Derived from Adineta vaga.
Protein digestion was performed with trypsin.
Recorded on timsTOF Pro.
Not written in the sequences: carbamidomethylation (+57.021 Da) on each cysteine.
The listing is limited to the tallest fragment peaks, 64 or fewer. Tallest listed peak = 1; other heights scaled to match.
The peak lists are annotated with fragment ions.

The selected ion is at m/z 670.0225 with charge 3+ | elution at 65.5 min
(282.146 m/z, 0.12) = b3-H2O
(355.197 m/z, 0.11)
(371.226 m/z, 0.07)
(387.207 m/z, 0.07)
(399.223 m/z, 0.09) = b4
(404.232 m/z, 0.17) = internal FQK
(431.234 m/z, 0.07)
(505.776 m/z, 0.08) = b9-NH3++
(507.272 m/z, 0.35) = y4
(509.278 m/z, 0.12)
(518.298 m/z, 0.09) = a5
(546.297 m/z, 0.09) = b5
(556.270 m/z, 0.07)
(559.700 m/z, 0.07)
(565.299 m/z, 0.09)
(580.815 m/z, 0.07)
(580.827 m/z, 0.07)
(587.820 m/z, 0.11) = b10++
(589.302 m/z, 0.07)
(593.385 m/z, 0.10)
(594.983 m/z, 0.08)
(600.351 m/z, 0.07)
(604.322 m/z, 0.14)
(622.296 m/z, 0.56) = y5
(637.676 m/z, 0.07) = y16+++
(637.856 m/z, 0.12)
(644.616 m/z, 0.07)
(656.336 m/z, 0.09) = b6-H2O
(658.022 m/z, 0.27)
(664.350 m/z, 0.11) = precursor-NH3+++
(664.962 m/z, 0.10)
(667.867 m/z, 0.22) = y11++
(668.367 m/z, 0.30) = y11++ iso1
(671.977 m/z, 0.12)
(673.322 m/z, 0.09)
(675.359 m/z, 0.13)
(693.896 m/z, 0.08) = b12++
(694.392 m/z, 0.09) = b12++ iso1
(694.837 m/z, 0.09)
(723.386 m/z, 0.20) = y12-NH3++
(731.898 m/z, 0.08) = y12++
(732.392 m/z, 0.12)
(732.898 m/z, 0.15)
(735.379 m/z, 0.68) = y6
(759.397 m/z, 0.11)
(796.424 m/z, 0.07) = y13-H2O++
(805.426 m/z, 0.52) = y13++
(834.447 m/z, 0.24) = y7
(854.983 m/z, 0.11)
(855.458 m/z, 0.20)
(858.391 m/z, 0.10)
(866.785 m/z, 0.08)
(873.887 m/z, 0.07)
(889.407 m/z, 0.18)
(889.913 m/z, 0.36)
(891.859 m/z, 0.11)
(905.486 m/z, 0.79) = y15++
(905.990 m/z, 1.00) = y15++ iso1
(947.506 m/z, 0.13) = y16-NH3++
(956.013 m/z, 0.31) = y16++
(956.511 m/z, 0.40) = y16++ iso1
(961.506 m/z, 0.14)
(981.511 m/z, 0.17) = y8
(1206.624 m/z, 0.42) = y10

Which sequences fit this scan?
PTTVFQKPQFVIDGFQR (confidence 0.99)